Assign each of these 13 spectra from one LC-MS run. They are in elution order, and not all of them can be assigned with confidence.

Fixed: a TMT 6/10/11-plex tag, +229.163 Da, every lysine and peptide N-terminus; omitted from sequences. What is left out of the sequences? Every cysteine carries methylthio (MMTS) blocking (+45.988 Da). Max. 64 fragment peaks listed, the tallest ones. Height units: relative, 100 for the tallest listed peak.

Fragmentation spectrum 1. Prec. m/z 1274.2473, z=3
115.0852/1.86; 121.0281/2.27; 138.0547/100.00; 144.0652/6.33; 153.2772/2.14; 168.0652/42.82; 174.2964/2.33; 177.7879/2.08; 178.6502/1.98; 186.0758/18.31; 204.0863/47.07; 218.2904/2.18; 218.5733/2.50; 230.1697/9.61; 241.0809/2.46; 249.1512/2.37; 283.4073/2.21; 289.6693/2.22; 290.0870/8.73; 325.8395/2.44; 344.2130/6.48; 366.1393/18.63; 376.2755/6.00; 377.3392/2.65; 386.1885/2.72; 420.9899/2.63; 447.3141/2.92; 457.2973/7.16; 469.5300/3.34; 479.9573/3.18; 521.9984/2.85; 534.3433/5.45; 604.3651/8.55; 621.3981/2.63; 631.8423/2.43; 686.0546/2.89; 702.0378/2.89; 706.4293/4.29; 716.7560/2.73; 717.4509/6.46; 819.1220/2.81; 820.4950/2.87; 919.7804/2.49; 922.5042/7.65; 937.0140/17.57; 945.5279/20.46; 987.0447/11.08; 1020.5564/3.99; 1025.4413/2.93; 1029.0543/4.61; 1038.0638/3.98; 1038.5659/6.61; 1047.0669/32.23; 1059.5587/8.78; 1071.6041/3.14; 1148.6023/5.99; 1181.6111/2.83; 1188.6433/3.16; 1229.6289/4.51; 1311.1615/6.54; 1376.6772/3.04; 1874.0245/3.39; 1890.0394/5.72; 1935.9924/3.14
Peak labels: ox HexNAc fragment at 138.0547; ox HexNAc fragment at 144.0652; ox HexNAc-2H2O at 168.0652; ox HexNAc-H2O at 186.0758; ox HexNAc at 204.0863; whole tag at 230.1697; b1 at 344.2130; ox HexHexNAc at 366.1393; y1 at 376.2755; y2 at 447.3141; b2 at 457.2973; y3 at 534.3433; b3 at 604.3651; y5 at 706.4293; b4 at 717.4509; y7 at 922.5042; Y0++ at 945.5279; b7-NH3 at 1038.5659; Y1++ at 1047.0669; y8 at 1059.5587; Y2++ at 1148.6023; Y3++ at 1229.6289; Y0 at 1890.0394
What it could be:
  NLFLNHSETASAK with an N-glycan of about 1931 Da, composition not settled (90%)

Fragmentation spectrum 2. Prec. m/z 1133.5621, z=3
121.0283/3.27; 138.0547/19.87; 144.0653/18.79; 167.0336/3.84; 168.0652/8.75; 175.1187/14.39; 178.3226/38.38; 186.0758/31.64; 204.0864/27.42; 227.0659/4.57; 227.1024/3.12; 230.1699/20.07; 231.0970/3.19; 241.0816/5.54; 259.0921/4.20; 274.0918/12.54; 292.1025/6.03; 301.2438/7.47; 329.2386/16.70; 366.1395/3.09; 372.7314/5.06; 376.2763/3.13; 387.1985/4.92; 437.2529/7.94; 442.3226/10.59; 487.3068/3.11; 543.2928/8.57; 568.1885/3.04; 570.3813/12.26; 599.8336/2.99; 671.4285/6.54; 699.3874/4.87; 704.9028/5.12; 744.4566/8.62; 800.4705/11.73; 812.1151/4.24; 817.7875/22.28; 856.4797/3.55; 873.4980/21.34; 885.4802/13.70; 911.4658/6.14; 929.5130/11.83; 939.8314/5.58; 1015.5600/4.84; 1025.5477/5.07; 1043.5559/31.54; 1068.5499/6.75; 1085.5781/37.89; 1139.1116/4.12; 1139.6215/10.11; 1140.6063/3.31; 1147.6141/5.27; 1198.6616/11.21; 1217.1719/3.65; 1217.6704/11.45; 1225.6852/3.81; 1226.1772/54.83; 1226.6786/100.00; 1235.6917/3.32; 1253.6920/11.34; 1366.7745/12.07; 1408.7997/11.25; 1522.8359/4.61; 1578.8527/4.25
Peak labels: ox HexNAc fragment at 138.0547; ox HexNAc fragment at 144.0653; ox HexNAc-2H2O at 168.0652; y1 at 175.1187; ox HexNAc-H2O at 186.0758; ox HexNAc at 204.0864; whole tag at 230.1699; internal-TE at 231.0970; internal-EE-H2O at 241.0816; internal-EE at 259.0921; ox NeuAc-H2O at 274.0918; ox NeuAc at 292.1025; a1 at 301.2438; b1 at 329.2386; ox HexHexNAc at 366.1395; y4++ at 372.7314; y3 at 387.1985; y5++ at 437.2529; b2 at 442.3226; internal-EK at 487.3068; y7++ at 543.2928; b3 at 570.3813; y8++ at 599.8336; b4 at 671.4285; internal-PDEK at 699.3874; y10++ at 704.9028; y4 at 744.4566; b5 at 800.4705; Y0+++ at 817.7875; y5-NH3 at 856.4797; y5 at 873.4980; Y1+++ at 885.4802; internal-PDEKPD at 911.4658; b6 at 929.5130; a7 at 1015.5600; b7-H2O at 1025.5477; b7 at 1043.5559; y7-NH3 at 1068.5499; y7 at 1085.5781; b16++ at 1139.1116; b16++ iso1 at 1139.6215; b8 at 1140.6063; y8 at 1198.6616; Y0++ at 1226.1772; Y0++ iso1 at 1226.6786; b9-H2O at 1235.6917; b9 at 1253.6920; b10 at 1366.7745; y10 at 1408.7997; y11 at 1522.8359; b12 at 1578.8527
What it could be:
  VLQT[+947.3230]EENPLLPDEKPDR (90%)

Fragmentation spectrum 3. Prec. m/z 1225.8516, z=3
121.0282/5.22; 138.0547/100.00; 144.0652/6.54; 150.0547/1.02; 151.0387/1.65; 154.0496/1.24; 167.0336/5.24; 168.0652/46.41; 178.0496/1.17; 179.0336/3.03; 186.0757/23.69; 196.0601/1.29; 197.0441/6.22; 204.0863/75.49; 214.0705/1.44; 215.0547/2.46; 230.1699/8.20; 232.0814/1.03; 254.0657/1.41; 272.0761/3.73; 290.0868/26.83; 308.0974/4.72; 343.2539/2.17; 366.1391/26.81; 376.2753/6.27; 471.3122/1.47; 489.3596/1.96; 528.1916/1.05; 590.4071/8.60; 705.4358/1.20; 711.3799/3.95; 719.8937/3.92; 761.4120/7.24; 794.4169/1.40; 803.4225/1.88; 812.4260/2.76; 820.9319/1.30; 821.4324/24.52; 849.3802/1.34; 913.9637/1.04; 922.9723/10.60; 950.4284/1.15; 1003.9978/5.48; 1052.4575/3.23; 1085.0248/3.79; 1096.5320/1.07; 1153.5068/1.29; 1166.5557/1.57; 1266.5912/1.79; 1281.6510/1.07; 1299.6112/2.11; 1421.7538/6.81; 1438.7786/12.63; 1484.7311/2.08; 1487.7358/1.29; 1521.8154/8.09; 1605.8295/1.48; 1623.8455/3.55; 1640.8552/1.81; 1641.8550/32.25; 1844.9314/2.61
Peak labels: ox HexNAc fragment at 138.0547; ox HexNAc fragment at 144.0652; ox HexNAc-2H2O at 168.0652; ox HexNAc-H2O at 186.0757; ox HexNAc at 204.0863; whole tag at 230.1699; ox NeuGc-H2O at 290.0868; ox NeuGc at 308.0974; b1 at 343.2539; ox HexHexNAc at 366.1391; y1 at 376.2753; b3 at 471.3122; y2 at 489.3596; ox Hex2HexNAc at 528.1916; y3 at 590.4071; y4 at 705.4358; Y0++ at 719.8937; Y1++ at 821.4324; b6 at 849.3802; Y2++ at 922.9723; b7 at 950.4284; Y3++ at 1003.9978; Y4++ at 1085.0248; y8 at 1096.5320; Y0 at 1438.7786; Y1 at 1641.8550; Y2 at 1844.9314
What it could be:
  LGACN[+2236.7623]DTLK (90%)

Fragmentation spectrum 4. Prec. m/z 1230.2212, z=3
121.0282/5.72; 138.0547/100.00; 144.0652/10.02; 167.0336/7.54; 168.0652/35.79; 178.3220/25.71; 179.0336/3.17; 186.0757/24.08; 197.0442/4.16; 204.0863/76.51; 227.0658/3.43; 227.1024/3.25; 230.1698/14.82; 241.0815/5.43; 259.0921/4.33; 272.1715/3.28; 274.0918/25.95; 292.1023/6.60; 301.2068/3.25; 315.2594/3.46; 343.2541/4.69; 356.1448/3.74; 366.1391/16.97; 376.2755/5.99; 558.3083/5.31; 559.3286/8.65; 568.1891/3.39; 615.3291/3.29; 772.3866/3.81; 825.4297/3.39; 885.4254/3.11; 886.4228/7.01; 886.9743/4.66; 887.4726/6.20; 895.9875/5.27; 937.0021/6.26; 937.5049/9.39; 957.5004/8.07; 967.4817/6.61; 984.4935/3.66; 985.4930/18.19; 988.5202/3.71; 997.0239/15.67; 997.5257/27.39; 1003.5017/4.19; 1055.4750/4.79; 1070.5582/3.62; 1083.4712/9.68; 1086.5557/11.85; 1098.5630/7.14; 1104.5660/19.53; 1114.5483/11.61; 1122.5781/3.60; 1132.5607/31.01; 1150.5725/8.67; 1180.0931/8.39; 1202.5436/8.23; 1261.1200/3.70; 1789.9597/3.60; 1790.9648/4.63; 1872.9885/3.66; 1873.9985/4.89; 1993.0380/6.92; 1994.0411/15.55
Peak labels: ox HexNAc fragment at 138.0547; ox HexNAc fragment at 144.0652; ox HexNAc-2H2O at 168.0652; ox HexNAc-H2O at 186.0757; ox HexNAc at 204.0863; whole tag at 230.1698; y2 at 272.1715; a1 at 315.2594; b1 at 343.2541; ox HexHexNAc at 366.1391; b3 at 559.3286; Y1++ at 997.0239; Y1++ iso1 at 997.5257; Y2++ at 1098.5630; Y0 at 1789.9597; Y0 iso1 at 1790.9648; Y1 at 1993.0380; Y1 iso1 at 1994.0411
What it could be:
  ITDIENGTFANIPR carrying about 1899 Da of N-glycan of unsettled composition (90%)

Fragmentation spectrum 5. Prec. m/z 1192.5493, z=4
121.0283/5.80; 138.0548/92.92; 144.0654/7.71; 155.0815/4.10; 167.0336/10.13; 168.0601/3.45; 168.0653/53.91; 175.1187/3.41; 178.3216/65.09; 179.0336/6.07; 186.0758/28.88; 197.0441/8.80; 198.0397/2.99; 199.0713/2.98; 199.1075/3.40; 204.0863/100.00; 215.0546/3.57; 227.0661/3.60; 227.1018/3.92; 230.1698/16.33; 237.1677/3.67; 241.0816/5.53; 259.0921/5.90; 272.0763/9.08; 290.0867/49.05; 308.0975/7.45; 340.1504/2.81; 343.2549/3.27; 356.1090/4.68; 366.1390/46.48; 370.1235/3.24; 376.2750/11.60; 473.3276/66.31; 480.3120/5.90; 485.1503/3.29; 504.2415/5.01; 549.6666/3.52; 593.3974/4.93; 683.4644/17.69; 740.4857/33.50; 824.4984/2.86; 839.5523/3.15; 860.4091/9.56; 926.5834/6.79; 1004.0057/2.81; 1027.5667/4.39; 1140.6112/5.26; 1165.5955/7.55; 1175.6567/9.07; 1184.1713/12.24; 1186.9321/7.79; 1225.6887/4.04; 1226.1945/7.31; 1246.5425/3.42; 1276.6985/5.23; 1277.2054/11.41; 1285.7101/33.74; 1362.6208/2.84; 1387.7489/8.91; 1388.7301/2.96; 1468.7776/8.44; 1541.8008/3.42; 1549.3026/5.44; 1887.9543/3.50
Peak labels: ox HexNAc fragment at 138.0548; ox HexNAc fragment at 144.0654; internal-GP at 155.0815; ox HexNAc-2H2O at 168.0653; ox HexNAc-H2O at 186.0758; ox HexNAc at 204.0863; whole tag at 230.1698; y2++ at 237.1677; ox NeuGc-H2O at 290.0867; ox NeuGc at 308.0975; b1 at 343.2549; ox HexHexNAc at 366.1390; y1 at 376.2750; y2 at 473.3276; b2 at 480.3120; b3 at 593.3974; y4 at 683.4644; y5 at 740.4857; y6 at 839.5523; y7 at 926.5834; Y0++ at 1184.1713; Y1++ at 1285.7101; Y4++ at 1549.3026
What it could be:
  LHINYNN[+2398.8151]LTESVGPLPK picked at isotope +1 (90%)

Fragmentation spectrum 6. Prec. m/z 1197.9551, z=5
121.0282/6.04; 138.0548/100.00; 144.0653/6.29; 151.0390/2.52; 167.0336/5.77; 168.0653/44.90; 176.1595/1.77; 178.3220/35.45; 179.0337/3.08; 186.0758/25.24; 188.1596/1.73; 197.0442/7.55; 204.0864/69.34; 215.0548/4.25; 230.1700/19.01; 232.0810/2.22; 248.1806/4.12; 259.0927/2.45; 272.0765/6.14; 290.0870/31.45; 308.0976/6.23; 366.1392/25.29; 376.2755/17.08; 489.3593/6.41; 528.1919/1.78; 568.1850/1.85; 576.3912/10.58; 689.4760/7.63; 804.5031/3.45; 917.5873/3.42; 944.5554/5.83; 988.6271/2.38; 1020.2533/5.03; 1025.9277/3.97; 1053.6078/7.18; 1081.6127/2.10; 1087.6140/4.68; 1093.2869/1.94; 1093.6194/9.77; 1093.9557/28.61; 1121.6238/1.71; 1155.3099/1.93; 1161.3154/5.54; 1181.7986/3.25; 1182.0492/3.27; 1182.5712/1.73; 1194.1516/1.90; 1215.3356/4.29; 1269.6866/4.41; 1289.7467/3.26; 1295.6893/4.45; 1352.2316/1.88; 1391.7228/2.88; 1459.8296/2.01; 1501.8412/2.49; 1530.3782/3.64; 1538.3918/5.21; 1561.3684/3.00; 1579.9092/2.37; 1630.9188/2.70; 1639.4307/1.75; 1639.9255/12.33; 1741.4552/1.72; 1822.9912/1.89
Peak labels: ox HexNAc fragment at 138.0548; ox HexNAc fragment at 144.0653; ox HexNAc-2H2O at 168.0653; ox HexNAc-H2O at 186.0758; ox HexNAc at 204.0864; whole tag at 230.1700; ox NeuGc-H2O at 290.0870; ox NeuGc at 308.0976; ox HexHexNAc at 366.1392; y1 at 376.2755; y2 at 489.3593; ox Hex2HexNAc at 528.1919; y3 at 576.3912; y4 at 689.4760; y5 at 804.5031; y6 at 917.5873; b5 at 944.5554; y7 at 988.6271; Y0+++ at 1025.9277; Y1+++ at 1093.6194; Y1+++ iso1 at 1093.9557; Y2+++ at 1161.3154; b16++ at 1194.1516; Y3+++ at 1215.3356; y10 at 1289.7467; Y0++ at 1538.3918; Y1++ at 1639.9255; Y2++ at 1741.4552
What it could be:
  NAKGDEKEN[+2908.9848]ITAEALDLSLK picked at isotope +1 (90%)

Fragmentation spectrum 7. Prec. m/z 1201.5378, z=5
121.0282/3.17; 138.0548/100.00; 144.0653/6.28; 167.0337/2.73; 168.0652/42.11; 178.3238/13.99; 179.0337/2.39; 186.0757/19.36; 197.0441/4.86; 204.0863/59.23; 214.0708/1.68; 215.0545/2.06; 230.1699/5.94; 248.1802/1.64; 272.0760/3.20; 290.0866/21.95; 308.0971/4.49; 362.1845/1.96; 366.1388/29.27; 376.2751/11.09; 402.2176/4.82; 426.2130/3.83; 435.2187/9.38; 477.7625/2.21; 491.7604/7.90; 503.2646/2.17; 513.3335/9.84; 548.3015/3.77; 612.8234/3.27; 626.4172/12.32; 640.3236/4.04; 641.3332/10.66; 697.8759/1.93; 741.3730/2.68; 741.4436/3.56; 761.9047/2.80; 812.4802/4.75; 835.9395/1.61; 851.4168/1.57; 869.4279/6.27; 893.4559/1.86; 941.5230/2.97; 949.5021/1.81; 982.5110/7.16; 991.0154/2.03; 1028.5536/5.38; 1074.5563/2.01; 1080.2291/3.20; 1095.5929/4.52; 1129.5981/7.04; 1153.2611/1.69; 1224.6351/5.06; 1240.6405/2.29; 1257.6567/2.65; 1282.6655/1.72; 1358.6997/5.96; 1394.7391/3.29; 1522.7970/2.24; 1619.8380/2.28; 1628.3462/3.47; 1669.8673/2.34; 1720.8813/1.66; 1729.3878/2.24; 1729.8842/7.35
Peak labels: none
What it could be: not identified

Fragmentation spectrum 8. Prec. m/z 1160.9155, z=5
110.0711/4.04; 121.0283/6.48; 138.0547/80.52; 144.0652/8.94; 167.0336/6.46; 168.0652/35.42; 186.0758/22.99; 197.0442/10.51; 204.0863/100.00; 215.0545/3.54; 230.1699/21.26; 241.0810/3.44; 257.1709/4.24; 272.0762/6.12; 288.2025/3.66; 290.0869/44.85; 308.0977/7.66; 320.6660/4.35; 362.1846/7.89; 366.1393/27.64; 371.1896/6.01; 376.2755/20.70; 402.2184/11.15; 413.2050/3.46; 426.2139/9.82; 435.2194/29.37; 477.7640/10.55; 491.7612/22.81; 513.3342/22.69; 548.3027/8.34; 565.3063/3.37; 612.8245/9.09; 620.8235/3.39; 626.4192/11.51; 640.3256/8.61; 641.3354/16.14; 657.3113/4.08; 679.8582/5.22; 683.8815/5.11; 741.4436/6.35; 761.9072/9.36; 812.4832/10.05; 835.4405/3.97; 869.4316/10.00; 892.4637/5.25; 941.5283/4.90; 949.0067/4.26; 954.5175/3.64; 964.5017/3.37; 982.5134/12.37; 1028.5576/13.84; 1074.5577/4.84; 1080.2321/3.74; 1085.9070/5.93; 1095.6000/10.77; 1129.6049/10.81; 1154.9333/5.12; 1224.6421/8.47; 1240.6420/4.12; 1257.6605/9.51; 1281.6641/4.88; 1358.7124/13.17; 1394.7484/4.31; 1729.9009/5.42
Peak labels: none
What it could be: unknown

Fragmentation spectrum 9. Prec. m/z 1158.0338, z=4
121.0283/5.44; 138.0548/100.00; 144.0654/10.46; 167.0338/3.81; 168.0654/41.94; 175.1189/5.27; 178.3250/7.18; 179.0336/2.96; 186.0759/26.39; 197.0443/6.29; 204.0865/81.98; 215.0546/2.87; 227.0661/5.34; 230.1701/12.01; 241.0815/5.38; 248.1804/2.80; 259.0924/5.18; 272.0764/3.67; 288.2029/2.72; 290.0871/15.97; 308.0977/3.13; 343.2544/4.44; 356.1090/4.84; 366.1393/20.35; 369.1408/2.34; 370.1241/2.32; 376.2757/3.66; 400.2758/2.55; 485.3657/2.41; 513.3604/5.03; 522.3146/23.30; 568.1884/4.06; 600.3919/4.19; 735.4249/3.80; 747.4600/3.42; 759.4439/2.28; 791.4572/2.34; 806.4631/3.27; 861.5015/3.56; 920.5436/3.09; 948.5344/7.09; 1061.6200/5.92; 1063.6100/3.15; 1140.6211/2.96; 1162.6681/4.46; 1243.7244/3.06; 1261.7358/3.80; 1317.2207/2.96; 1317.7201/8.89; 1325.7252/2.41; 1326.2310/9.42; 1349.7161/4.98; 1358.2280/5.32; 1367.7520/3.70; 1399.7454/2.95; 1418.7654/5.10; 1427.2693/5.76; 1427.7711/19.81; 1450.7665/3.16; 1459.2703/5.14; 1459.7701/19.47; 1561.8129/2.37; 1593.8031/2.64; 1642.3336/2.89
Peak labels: none
What it could be: no reliable match

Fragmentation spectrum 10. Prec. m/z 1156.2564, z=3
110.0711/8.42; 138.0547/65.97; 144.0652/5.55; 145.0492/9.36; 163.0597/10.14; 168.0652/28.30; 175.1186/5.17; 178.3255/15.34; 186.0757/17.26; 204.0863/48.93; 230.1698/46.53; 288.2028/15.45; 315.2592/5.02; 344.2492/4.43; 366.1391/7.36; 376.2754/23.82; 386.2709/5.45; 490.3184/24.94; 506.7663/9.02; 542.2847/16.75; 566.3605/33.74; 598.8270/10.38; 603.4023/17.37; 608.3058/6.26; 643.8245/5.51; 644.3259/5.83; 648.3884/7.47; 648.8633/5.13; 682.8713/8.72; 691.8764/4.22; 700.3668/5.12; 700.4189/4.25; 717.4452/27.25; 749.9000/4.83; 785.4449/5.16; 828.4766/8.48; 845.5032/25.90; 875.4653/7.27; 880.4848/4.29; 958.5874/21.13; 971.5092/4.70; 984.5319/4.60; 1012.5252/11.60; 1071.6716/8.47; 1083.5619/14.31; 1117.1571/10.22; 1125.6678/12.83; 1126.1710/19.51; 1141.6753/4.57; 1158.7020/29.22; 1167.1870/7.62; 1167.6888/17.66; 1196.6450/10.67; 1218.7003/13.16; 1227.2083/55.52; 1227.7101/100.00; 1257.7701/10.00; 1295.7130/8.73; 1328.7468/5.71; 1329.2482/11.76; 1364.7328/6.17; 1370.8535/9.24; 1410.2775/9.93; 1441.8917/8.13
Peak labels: H immonium at 110.0711; ox HexNAc fragment at 138.0547; ox HexNAc fragment at 144.0652; ox HexNAc-2H2O at 168.0652; ox HexNAc-H2O at 186.0757; ox HexNAc at 204.0863; whole tag at 230.1698; a1 at 315.2592; ox HexHexNAc at 366.1391; y1 at 376.2754; y2 at 490.3184; y3 at 603.4023; y4-NH3 at 700.4189; y4 at 717.4452; y5-NH3 at 828.4766; y5 at 845.5032; b6 at 880.4848; y6 at 958.5874; y7 at 1071.6716; Y0++ at 1125.6678; Y0++ iso1 at 1126.1710; y8-NH3 at 1141.6753; y8 at 1158.7020; Y1++ at 1227.2083; Y1++ iso1 at 1227.7101; y9 at 1257.7701; Y2++ at 1328.7468; Y2++ iso1 at 1329.2482; y10 at 1370.8535; y11 at 1441.8917
What it could be:
  IN[+1216.4229]NTHALVSLLQNLNK (90%)

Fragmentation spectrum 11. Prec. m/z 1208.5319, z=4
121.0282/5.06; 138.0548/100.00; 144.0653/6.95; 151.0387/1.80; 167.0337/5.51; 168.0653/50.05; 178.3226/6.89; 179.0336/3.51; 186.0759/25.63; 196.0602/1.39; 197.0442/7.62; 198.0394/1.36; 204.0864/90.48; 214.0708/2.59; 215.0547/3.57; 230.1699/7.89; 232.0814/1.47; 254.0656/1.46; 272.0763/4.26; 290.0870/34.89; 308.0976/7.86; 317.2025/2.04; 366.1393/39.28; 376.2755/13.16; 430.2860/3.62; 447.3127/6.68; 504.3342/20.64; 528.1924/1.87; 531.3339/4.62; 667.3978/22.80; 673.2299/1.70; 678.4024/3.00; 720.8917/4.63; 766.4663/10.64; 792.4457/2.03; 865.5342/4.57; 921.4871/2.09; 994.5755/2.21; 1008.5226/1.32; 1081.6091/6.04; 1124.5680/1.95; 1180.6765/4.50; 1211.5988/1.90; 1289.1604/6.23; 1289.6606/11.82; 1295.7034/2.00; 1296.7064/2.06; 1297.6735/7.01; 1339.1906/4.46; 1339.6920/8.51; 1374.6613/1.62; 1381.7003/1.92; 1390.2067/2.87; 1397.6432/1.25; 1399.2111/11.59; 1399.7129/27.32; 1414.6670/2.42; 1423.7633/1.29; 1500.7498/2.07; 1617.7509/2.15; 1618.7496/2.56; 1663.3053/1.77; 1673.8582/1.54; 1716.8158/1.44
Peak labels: ox HexNAc fragment at 138.0548; ox HexNAc fragment at 144.0653; ox HexNAc-2H2O at 168.0653; ox HexNAc-H2O at 186.0759; ox HexNAc at 204.0864; whole tag at 230.1699; ox NeuGc-H2O at 290.0870; ox NeuGc at 308.0976; b1 at 317.2025; ox HexHexNAc at 366.1393; y1 at 376.2755; b2 at 430.2860; y2 at 447.3127; y3 at 504.3342; ox Hex2HexNAc at 528.1924; b3 at 531.3339; y4 at 667.3978; b4 at 678.4024; y5 at 766.4663; b5 at 792.4457; y6 at 865.5342; b6 at 921.4871; y7 at 994.5755; b7 at 1008.5226; y8 at 1081.6091; y9 at 1180.6765; y10 at 1295.7034; y10 iso1 at 1296.7064; Y0++ at 1297.6735; b10-NH3 at 1397.6432; Y1++ at 1399.2111; Y1++ iso1 at 1399.7129; b10 at 1414.6670; y11 at 1423.7633; Y2++ at 1500.7498; y13 at 1673.8582
What it could be:
  SLTFN[+2236.7623]ESYQDVSEVVYGAK (90%)

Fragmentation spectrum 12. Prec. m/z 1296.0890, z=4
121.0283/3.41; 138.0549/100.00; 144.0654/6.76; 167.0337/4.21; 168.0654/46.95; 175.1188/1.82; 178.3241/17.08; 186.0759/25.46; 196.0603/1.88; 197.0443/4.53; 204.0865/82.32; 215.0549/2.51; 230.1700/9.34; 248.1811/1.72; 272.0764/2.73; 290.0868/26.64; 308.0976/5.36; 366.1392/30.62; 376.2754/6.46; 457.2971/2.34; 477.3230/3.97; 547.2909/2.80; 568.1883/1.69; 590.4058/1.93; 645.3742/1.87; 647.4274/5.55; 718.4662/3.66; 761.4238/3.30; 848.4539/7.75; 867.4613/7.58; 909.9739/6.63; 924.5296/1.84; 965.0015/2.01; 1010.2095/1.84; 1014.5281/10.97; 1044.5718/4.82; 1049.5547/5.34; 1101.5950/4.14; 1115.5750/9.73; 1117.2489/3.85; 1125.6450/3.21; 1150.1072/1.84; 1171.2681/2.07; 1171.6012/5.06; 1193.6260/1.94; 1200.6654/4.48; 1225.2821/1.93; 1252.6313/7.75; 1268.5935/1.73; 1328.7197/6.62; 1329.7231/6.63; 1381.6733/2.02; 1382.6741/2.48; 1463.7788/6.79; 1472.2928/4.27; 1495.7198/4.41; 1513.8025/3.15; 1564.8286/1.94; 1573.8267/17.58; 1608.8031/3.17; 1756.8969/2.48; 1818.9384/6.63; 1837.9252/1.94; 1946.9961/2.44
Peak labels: ox HexNAc fragment at 138.0549; ox HexNAc fragment at 144.0654; ox HexNAc-2H2O at 168.0654; ox HexNAc-H2O at 186.0759; ox HexNAc at 204.0865; whole tag at 230.1700; ox NeuGc-H2O at 290.0868; ox NeuGc at 308.0976; ox HexHexNAc at 366.1392; y1 at 376.2754; b2 at 457.2971; y2 at 477.3230; y3 at 590.4058; b4 at 645.3742; y4 at 647.4274; y5 at 718.4662; y6 at 867.4613; y14++ at 909.9739; y15-H2O++ at 965.0015; y7 at 1014.5281; Y1+++ at 1049.5547; y8 at 1115.5750; Y2+++ at 1117.2489; b9 at 1125.6450; y19++ at 1150.1072; Y3+++ at 1171.2681; Y3+++ iso1 at 1171.6012; y20++ at 1193.6260; Y4+++ at 1225.2821; y9 at 1252.6313; y10 at 1381.6733; y10 iso1 at 1382.6741; Y0++ at 1472.2928; y11 at 1495.7198; Y1++ at 1573.8267; y12 at 1608.8031; y14 at 1818.9384; y15 at 1946.9961
What it could be:
  N[+2236.7623]LTSPVGVQPILNEHTFCAGLTK picked at isotope +1 (90%)

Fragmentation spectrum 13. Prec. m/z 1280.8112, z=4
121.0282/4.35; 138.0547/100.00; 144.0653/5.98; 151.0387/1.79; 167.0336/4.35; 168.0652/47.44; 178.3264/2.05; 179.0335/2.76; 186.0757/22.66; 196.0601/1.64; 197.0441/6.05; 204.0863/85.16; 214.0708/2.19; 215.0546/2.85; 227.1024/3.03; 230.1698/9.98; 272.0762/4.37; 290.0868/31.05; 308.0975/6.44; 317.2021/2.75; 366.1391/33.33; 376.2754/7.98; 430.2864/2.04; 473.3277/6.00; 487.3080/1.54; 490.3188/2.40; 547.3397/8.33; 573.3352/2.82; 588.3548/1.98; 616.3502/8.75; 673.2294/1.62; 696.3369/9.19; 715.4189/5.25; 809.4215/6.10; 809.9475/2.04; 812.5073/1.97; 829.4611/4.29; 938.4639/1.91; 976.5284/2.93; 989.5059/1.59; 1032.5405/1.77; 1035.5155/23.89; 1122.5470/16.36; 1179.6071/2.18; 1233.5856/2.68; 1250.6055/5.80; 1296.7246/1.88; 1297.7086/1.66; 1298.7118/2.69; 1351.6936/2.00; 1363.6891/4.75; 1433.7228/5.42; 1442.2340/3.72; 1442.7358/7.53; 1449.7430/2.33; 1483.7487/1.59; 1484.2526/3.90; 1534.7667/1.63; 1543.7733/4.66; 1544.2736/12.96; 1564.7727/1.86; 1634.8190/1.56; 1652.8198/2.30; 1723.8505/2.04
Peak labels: ox HexNAc fragment at 138.0547; ox HexNAc fragment at 144.0653; ox HexNAc-2H2O at 168.0652; ox HexNAc-H2O at 186.0757; ox HexNAc at 204.0863; internal-PE at 227.1024; whole tag at 230.1698; ox NeuGc-H2O at 290.0868; ox NeuGc at 308.0975; b1 at 317.2021; ox HexHexNAc at 366.1391; y1 at 376.2754; b2 at 430.2864; b3 at 487.3080; y2 at 490.3188; y3 at 547.3397; a4 at 588.3548; b4 at 616.3502; y4 at 696.3369; b5 at 715.4189; y5 at 809.4215; b6 at 829.4611; y6 at 938.4639; b7 at 976.5284; y7 at 1035.5155; y8 at 1122.5470; y9-NH3 at 1233.5856; y9 at 1250.6055; y10 at 1363.6891; Y0++ at 1442.2340; Y0++ iso1 at 1442.7358; b12 at 1449.7430; Y1++ at 1543.7733; Y1++ iso1 at 1544.2736; y13 at 1634.8190
What it could be:
  SLGEVN[+2236.7623]FTATAEALQSPELCGNK (90%)

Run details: Origin (species): Mus musculus. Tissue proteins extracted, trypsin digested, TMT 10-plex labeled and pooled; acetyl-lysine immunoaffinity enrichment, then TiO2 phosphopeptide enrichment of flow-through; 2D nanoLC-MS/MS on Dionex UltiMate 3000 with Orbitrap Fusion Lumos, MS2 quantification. Sample details: strain: C57BL/6J; material: quadriceps muscle; extract: TiO2 phosphopeptide enrichment (acetyl-lysine flow-through); sex: female; mixed groups: young, aged, aged + Corylin, pooled reference. The sample was digested using trypsin. The instrument was Orbitrap Fusion Lumos.